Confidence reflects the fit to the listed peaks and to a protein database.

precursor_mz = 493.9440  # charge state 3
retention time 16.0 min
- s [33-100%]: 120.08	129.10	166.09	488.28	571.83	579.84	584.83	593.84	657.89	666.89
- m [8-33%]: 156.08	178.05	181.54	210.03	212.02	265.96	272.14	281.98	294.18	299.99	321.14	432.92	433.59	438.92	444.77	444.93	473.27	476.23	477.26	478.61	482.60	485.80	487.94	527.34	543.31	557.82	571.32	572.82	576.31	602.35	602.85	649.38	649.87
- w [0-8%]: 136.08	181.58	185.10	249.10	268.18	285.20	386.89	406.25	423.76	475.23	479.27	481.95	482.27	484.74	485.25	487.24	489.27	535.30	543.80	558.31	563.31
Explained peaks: 166.09: y1, 294.18: y2, 477.26: y8(2+), 285.20: b2, 527.34: b4, 543.31: b9(2+), 593.84: b10(2+), 657.89: b11(2+), 268.18: b2-NH3, 584.83: b10-H2O(2+), 649.38: b11-NH3(2+), 487.94: prec-H2O(3+), 488.28: prec-NH3(3+), 120.08: immonium F, 649.87: b11-NH3(2+) 13C
Proposed peptides:
1. KRLEKRGC(cam)GTKF (prob. 0.90)
Elemental formula: C63H110N22O17S
Monoisotopic mass: 1478.8140 Da
Bonds covered: 5 of 11
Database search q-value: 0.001
Organism: Homo sapiens
Neutral mass: 1478.810 Da

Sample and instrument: Taxon: Homo sapiens. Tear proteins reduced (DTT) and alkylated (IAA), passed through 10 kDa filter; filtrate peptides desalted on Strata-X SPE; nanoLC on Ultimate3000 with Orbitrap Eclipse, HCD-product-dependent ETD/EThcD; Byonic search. Recorded for this sample: material: tear fluid; extract: endogenous peptides (10 kDa filtrate). Which protease was used? None; the peptides were measured undigested. Fragment spectra were generated by HCD and measured on Orbitrap Eclipse.